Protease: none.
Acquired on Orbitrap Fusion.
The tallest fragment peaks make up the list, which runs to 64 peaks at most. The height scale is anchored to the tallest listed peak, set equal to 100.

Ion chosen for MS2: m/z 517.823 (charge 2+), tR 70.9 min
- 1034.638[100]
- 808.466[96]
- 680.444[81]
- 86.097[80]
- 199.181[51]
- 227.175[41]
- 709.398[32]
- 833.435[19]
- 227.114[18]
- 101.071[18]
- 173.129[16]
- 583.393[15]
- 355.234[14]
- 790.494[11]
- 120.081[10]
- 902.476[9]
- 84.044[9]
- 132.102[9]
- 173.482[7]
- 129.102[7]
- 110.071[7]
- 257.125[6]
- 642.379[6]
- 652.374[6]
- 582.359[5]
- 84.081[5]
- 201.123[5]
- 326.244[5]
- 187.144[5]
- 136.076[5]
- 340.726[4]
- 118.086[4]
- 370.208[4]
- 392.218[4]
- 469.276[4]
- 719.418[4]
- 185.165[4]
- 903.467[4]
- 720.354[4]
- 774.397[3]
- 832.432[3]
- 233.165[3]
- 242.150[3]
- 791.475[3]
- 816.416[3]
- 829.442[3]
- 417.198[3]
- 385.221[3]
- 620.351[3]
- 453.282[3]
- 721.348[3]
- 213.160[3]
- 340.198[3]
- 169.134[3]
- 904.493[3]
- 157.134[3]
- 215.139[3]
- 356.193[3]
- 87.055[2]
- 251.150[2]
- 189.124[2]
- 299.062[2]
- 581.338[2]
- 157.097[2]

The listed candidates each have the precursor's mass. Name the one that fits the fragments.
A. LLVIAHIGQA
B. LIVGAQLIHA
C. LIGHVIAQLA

B - LIVGAQLIHA. Match counts for b and y ions: 4 for A, 10 for B and 2 for C.

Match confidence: secure, 99%
Annotated peaks: 227.114 y2 | 340.198 y3 | 453.282 y4 | 581.338 y5 | 652.374 y6 | 709.398 y7 | 808.466 y8 | 227.175 b2 | 326.244 b3 | 582.359 b6 | 199.181 a2 | 1034.638 p | 129.102 int VG-CO | 157.097 int VG | 185.165 int IV-CO | 213.160 int IV | 242.150 int QL | 251.150 int IH | 257.125 int GAQ | 355.234 int QLI | 356.193 int VGAQ | 370.208 int GAQL | 84.044 imm Q-NH3 | 86.097 imm L/I | 101.071 imm Q | 110.071 imm H